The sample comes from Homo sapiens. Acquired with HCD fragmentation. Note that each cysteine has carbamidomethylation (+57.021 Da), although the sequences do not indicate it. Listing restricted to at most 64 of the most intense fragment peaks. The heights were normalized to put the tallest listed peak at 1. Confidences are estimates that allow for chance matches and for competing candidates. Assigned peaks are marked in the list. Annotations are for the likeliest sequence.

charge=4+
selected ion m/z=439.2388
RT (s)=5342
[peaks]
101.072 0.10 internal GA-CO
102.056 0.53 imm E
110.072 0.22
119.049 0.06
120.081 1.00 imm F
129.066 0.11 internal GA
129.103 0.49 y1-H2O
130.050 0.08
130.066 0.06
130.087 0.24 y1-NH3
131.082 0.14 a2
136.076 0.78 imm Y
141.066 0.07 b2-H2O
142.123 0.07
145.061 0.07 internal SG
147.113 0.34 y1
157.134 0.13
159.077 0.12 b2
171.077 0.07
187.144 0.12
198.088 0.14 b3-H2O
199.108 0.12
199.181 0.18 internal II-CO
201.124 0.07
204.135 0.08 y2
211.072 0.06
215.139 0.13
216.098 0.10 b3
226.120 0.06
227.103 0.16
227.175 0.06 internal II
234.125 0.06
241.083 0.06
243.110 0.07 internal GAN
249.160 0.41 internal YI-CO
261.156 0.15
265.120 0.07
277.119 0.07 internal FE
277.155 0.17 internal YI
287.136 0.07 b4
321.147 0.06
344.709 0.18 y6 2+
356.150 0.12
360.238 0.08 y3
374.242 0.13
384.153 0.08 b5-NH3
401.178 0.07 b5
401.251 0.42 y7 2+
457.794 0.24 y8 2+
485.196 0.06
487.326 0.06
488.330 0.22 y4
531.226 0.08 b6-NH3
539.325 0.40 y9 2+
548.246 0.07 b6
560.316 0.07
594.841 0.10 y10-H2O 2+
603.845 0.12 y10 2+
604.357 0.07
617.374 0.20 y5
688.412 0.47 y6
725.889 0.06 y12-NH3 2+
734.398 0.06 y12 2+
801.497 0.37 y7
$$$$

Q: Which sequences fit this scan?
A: ASGANFEYIIAEKRGK (confidence 99%)

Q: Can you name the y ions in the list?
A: y1, y2, y3, y4, y5, y6, y7, y8, y9, y10 and y12.

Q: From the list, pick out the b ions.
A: b2, b3, b4, b5 and b6.